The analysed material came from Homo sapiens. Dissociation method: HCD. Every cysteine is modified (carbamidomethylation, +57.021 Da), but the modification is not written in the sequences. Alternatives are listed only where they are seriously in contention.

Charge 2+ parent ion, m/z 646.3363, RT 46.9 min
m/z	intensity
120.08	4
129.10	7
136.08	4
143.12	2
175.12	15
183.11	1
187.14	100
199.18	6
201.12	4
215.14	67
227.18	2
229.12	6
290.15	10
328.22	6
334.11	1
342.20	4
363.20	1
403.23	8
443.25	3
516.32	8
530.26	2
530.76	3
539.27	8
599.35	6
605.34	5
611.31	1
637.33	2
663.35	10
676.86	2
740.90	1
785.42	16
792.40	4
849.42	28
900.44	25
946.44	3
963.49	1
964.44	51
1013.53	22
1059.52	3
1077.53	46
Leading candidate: TLLDGEM(+15.99)IIDR, 99%
Formula: C54H94N14O20S
Theoretical neutral mass: 1290.6490 Da
Error: +7.0 ppm
Cleavages seen: 9 of 10
From protein: mRNA-capping enzyme (RNGTT, O60942)
Position in protein: 340-350
Species: Homo sapiens
Ion assignments: {"175.12": "y1", "290.15": "y2", "403.23": "y3", "516.32": "y4", "663.35": "y5", "792.40": "y6", "849.42": "y7", "964.44": "y8", "1077.53": "y9", "539.27": "y9 2+", "215.14": "b2", "328.22": "b3", "443.25": "b4", "599.35": "y5-CH4SO", "785.42": "y7-CH4SO", "900.44": "y8-CH4SO", "946.44": "y8-H2O", "1013.53": "y9-CH4SO", "1059.52": "y9-H2O", "530.26": "y9-H2O 2+", "611.31": "b6-H2O", "187.14": "a2", "637.33": "precursor-H2O 2+", "199.18": "int(LL-CO)", "201.12": "int(LD-CO)", "227.18": "int(LL)", "229.12": "int(LD)", "334.11": "int(GEM(+15.99))", "342.20": "int(LLD)", "530.76": "y9-H2O 2+ isotope"}